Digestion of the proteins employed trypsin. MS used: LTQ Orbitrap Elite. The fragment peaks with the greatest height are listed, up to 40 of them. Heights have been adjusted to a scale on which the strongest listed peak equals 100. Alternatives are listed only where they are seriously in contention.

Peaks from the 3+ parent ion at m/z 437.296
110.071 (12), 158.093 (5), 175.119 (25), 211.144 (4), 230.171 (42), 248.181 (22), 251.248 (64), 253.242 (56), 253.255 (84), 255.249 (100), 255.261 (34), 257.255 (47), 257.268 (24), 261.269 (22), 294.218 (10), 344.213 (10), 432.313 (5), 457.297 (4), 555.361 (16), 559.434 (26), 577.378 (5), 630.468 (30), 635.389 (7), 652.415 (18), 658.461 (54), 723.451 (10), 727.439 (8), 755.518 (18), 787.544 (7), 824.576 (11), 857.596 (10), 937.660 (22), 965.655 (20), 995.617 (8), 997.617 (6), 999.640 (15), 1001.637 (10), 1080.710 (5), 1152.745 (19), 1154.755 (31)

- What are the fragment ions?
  [(175.12, "y1"), (555.36, "y5"), (652.42, "y6"), (723.45, "y7"), (294.22, "b1²⁺"), (658.46, "b2"), (755.52, "b3"), (965.66, "b5"), (158.09, "y1-NH3"), (635.39, "y6-NH3"), (559.43, "a1"), (630.47, "a2"), (937.66, "a5"), (230.17, "whole tag")]

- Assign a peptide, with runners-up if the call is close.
  (tmt)-K(tmt)APPLVAR (prob. 99%)

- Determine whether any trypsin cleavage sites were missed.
  Cleavage was missed after K1, for a total of 1.

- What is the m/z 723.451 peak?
  For m/z 723.451, the assignment is y7: the last 7 residues (APPLVAR), charge 1+.

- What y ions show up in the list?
  y1, y5, y6 and y7.